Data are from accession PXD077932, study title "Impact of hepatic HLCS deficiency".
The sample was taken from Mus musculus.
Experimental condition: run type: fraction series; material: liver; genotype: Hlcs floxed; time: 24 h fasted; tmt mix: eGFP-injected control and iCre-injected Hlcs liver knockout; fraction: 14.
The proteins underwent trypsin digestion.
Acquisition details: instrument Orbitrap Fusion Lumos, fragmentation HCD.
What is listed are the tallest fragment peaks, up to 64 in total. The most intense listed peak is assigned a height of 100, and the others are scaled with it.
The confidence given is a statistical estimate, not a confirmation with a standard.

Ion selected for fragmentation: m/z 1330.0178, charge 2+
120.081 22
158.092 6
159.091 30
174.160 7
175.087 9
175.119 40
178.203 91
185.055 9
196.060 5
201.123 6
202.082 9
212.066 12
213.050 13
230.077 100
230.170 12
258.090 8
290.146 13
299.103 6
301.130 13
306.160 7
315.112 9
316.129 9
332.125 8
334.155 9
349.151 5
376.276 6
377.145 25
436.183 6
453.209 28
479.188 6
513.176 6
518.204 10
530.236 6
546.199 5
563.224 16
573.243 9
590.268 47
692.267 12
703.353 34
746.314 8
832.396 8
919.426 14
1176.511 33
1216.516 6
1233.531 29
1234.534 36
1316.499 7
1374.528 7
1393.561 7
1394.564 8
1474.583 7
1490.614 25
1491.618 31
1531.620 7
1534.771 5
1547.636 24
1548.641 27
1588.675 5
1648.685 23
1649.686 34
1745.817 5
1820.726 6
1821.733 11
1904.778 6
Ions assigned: 175.119 = y1 +R, 290.146 = y2 +D, 453.209 = y3 +Y, 590.268 = y4 +H, 703.353 = y5 +I, 832.396 = y6 +E, 919.426 = y7 +S, 1176.511 = y9 +PC[Carbamidomethyl], 1233.531 = y10 +G, 1393.561 = y11 +C[Carbamidomethyl], 1490.614 = y12 +P, 1547.636 = y13 +G, 1648.685 = y14 +T, 1820.726 = y16 +GD, 230.077 = b2 +DN, 377.145 = b3 +F, 563.224 = b4 +W, 692.267 = b5 +E, 158.092 = y1-NH3, 436.183 = y3-NH3, 573.243 = y4-NH3, 212.066 = b2-H2O, 213.050 = b2-NH3, 546.199 = b4-NH3, 202.082 = a2, 349.151 = a3, 258.090 = int(PC[Carbamidomethyl]), 301.130 = int(HY), 306.160 = int(FW-CO), 315.112 = int(GPC[Carbamidomethyl]), 316.129 = int(WE), 334.155 = int(FW), 120.081 = F immonium, 159.091 = W immonium, 1234.534 = y10 13C, 1394.564 = y11 13C, 1491.618 = y12 13C, 1548.641 = y13 13C, 1649.686 = y14 13C, 1821.733 = y16 13C
Likeliest peptide: DNFWEM[Oxidation]GDTGPC[Carbamidomethyl]GPC[Carbamidomethyl]SEIHYDR
Est. probability: 0.99
Mods: oxidation on M6, carbamidomethylation on C12 and carbamidomethylation on C15
Error: +0.0 ppm
Matched intensity: 76%
Backbone bonds with an ion: 18 of 21
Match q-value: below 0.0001
Species: Mus musculus
Order not fixed by the main ion series: D1-N2, G7-D8, P14-C15